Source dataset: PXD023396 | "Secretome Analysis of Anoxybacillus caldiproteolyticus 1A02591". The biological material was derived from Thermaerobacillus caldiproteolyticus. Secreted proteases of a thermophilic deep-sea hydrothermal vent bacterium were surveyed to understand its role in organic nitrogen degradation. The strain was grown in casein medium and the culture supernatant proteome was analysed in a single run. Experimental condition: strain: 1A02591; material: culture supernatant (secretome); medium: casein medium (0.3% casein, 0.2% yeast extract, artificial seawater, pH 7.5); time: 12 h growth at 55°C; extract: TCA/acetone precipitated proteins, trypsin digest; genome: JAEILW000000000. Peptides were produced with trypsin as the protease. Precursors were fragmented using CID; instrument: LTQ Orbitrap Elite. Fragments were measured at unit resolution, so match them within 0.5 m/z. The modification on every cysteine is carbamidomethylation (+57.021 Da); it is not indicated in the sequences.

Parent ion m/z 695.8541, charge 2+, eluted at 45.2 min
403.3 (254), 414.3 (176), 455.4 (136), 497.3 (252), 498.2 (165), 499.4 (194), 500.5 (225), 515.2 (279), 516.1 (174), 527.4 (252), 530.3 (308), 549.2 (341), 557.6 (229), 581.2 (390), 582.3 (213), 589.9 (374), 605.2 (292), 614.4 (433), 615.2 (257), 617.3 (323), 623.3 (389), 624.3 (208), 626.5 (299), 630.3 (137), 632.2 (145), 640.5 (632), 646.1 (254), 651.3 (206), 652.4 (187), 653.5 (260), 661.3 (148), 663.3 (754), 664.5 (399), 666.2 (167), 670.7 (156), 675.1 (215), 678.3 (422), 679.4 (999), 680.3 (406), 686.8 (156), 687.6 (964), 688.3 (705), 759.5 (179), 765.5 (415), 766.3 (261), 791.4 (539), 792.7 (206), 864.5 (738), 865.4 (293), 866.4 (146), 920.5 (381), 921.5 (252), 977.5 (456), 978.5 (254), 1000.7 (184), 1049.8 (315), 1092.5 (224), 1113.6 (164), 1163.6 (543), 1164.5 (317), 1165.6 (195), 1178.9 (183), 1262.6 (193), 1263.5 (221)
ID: KVADIVCSDVER
Confidence: very strong
PTMs: only the fixed ones
Share of listed intensity explained: 26%
Bond coverage: 7 of 11
Observed mass: 1389.694 Da
Residues whose order the peaks leave open: C7-D9, V10-R12
Identified fragments:
m/z 864.5: y7
m/z 1163.6: y10
m/z 977.5: y8
m/z 765.5: y6
m/z 1164.5: y10 iso1
m/z 626.5: b6
m/z 865.4: y7 iso1
m/z 766.3: y6 iso1
m/z 978.5: y8 iso1
m/z 403.3: y3
m/z 527.4: b5
m/z 1092.5: y9
m/z 499.4: a5
m/z 1262.6: y11
m/z 414.3: b4
m/z 686.8: prec-H2O²⁺
m/z 632.2: y11²⁺